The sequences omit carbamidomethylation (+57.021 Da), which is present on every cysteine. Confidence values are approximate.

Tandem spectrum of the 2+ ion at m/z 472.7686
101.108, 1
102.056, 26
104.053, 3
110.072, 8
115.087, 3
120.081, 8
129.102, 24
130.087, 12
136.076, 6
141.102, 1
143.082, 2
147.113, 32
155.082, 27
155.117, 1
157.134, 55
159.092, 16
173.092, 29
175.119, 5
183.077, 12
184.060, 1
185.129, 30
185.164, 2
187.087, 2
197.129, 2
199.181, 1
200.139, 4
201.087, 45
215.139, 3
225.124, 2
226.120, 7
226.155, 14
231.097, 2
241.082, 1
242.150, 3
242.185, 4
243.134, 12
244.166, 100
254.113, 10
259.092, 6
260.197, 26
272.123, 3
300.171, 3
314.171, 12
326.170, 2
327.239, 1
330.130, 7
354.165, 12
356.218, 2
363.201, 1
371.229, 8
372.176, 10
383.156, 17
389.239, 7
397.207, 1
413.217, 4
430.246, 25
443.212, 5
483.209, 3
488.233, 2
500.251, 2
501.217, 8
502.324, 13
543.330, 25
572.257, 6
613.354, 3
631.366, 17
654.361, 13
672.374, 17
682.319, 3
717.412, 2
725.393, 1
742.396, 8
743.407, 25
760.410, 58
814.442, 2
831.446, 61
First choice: LAEELELK
Reliability: 99%
Mods: none | Theoretical neutral mass: 943.5226 Da | Precursor mass error: +0.0 ppm | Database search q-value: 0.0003 | Taxon: Trypanosoma brucei | Neutral mass: 943.523 Da | Order taken from the database: none
Labelled peaks: 831.446 -> y7+, 760.410 -> y6+, 157.134 -> a2+, 147.113 -> y1+, 185.129 -> b2+, 102.056 -> imm E, 260.197 -> y2+, 129.102 -> y1-H2O+, 631.366 -> y5+, 502.324 -> y4+, 354.165 -> internal EEL-H2O, 314.171 -> b3+, 130.087 -> y1-NH3+, 372.176 -> internal EEL, 501.217 -> internal EELE, 371.229 -> y3-H2O+, 742.396 -> y6-H2O+, 389.239 -> y3+, 330.130 -> internal AEE, 443.212 -> b4+, 242.185 -> y2-H2O+, 613.354 -> y5-H2O+, 356.218 -> internal LEL, 101.108 -> imm K

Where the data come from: Origin (species): Trypanosoma brucei. The sample: material: cells; time: bloodstream form. Digestion protease: trypsin. The measurements were made on Q Exactive. The software merged each recognised isotope cluster into one peak at charge 1.